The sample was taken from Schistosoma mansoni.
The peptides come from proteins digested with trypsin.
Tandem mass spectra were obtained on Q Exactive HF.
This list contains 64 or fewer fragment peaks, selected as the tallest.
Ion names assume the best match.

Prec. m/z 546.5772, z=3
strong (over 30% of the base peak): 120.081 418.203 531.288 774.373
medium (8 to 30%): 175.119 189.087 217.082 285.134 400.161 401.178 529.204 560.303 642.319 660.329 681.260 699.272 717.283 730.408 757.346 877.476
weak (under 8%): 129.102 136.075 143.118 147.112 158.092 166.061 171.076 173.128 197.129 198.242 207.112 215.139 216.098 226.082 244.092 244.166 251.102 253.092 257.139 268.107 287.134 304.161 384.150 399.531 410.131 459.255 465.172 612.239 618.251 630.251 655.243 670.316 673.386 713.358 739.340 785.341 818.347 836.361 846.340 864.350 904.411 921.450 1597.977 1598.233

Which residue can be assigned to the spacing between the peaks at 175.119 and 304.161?
The gap amounts to 129.042; the matching residue is glutamate (E) at residue mass 129.043.

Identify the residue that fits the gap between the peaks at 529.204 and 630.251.
The distance between the peaks is 101.047, which fits the residue mass of threonine (T), 101.048.

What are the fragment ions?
{"y1": 175.119, "y2": 304.161, "y3": 418.203, "y4": 531.288, "y5": 660.329, "y6": 774.373, "b2": 285.134, "b3": 400.161, "b4": 529.204, "b5": 630.251, "b6": 717.283, "b7": 864.350, "y1-NH3": 158.092, "y2-NH3": 287.134, "y3-NH3": 401.178, "y5-H2O": 642.319, "y6-NH3": 757.346, "y7-NH3": 904.411, "b5-H2O": 612.239, "b6-H2O": 699.272, "b7-H2O": 846.340, "a2": 257.139, "a7": 836.361, "int. TS-H2O": 171.076, "int. TS": 189.087, "int. NE-CO": 216.098, "int. NE-H2O": 226.082, "int. NE": 244.092, "int. HD": 253.092, "immonium F": 120.081}

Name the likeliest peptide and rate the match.
FHDETSFNELNER, 99%